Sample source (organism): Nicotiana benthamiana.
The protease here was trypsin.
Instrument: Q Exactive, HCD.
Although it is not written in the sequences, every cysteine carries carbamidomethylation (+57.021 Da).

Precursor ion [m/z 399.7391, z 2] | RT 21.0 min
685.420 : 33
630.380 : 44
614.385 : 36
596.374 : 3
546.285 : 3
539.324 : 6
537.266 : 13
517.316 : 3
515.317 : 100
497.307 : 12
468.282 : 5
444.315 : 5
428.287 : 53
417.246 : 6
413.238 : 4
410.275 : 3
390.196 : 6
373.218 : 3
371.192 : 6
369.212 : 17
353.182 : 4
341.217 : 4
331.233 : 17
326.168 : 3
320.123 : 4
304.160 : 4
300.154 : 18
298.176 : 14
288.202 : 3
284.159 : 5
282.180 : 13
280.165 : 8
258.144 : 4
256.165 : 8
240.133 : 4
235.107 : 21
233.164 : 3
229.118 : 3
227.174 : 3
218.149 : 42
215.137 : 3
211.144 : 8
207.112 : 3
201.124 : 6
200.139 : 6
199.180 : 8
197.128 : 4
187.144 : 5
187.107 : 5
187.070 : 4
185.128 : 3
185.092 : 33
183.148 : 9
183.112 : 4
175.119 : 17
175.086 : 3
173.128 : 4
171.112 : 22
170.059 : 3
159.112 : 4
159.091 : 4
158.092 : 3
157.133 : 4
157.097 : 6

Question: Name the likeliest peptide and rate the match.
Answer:
- [+42.0106]-AAVSPLAK (99%)

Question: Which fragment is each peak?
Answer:
ion	m/z
y5	515.317
y4	428.287
y2	218.149
y6	614.385
y7	685.420
b2	185.092
int(AV)	171.112
int(SPLA)	369.212
y3	331.233
int(SPL)	298.176
int(PLA)	282.180
y5-H2O	497.307
int(PL-CO)	183.148
a3	256.165
int(SPL-H2O)	280.165
int(PL)	211.144
a2	157.097
y2-H2O	200.139
b4	371.192
y2-NH3	201.124
int(VS)	187.107
b3	284.159
int(VS-CO)	159.112
int(AVS)	258.144
int(LA-CO)	157.133
int(AVS-H2O)	240.133
b4-H2O	353.182
int(LA)	185.128
y6-H2O	596.374
y4-H2O	410.275

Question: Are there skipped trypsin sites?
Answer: None were missed.

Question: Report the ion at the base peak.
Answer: m/z 515.317: y5, the last 5 residues (SPLAK), charge 1+.